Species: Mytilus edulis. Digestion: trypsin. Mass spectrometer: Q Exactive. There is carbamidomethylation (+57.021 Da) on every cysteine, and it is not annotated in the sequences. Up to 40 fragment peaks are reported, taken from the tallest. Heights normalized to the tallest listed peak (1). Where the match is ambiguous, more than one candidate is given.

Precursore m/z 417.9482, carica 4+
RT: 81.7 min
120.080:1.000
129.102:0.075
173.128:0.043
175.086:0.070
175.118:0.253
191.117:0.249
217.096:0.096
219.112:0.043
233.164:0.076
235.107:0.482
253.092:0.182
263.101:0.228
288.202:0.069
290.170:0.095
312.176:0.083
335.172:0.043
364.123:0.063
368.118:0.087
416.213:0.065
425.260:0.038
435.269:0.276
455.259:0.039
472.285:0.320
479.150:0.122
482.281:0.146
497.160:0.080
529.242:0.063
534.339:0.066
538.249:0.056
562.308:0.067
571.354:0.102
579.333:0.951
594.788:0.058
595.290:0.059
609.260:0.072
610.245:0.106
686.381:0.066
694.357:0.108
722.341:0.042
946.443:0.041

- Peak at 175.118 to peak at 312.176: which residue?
  Spacing 137.058 -> histidine (H), residue mass 137.059.

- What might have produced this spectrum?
  AFDFIEDHDPGIHR
Reliability: very high, 99%
Alternatives: none found

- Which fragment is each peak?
  y1 (175.118), y2 (312.176), y3 (425.260), y4 (482.281), y5 (579.333), y5^2 (290.170), y6 (694.357), y7^2 (416.213), y8 (946.443), y9^2 (538.249), y10^2 (594.788), b2 (219.112), y5-NH3 (562.308), y9-H2O^2 (529.242), a2 (191.117), int FD-CO (235.107), int DH (253.092), int FD (263.101), int DHD (368.118), int EDHD (497.160), imm. F (120.080), y10^2 M+1 (595.290)

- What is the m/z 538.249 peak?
  The signal at m/z 538.249 corresponds to y9^2, namely the last 9 residues (EDHDPGIHR), charge 2+.

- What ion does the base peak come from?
  m/z 120.080, ion imm. F, the immonium ion of phenylalanine.

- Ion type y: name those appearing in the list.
  y1, y2, y3, y4, y5, y6, y7, y8, y9 and y10.